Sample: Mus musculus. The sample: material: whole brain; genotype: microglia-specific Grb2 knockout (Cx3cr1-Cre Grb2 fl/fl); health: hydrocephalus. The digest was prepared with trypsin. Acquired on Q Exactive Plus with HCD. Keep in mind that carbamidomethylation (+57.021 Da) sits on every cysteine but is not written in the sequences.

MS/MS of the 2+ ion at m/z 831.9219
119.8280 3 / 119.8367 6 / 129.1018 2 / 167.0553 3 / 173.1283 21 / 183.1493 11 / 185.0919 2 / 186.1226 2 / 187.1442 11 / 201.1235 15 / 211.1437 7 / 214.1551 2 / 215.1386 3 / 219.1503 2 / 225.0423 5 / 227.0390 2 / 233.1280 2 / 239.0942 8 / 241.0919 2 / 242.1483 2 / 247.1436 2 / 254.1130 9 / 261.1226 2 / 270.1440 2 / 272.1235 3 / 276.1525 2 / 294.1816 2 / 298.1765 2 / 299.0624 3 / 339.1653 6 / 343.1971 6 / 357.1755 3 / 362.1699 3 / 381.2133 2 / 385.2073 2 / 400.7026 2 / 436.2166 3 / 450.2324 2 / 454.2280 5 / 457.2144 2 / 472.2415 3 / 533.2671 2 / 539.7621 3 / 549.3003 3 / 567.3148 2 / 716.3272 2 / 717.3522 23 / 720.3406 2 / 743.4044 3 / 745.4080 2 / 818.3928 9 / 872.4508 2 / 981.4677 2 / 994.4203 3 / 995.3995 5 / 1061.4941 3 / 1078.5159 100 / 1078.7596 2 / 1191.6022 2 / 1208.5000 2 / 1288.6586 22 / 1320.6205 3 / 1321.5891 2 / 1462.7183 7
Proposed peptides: {"TVSSPIPYTPSPSSSR": "99%"}
Modifications: none
Monoisotopic mass: 1661.8261 Da
Precursor mass error: +1.9 ppm
Cleavages seen: 9 of 15
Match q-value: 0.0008
Protein: Coiled-coil domain-containing protein 6 (Ccdc6, D3YZP9)
Residues: 342-357
Organism: Mus musculus
Observed mass: 1661.829 Da
Order not fixed by the main ion series: T1-V2, P10-S11, S13-R16
Peak identities: 436.2166 = y4; 533.2671 = y5; 717.3522 = y7; 818.3928 = y8; 981.4677 = y9; 1078.5159 = y10; 539.7621 = y10++; 1191.6022 = y11; 1288.6586 = y12; 1462.7183 = y14; 201.1235 = b2; 472.2415 = b5; 400.7026 = y8-H2O++; 1061.4941 = y10-NH3; 270.1440 = b3-H2O; 357.1755 = b4-H2O; 454.2280 = b5-H2O; 567.3148 = b6-H2O; 173.1283 = a2; 183.1493 = int. PI-CO; 185.0919 = int. SP; 211.1437 = int. PI; 233.1280 = int. PY-CO; 254.1130 = int. SSP-H2O; 261.1226 = int. PY; 272.1235 = int. SSP; 298.1765 = int. SPI; 362.1699 = int. PYT; 385.2073 = int. SSPI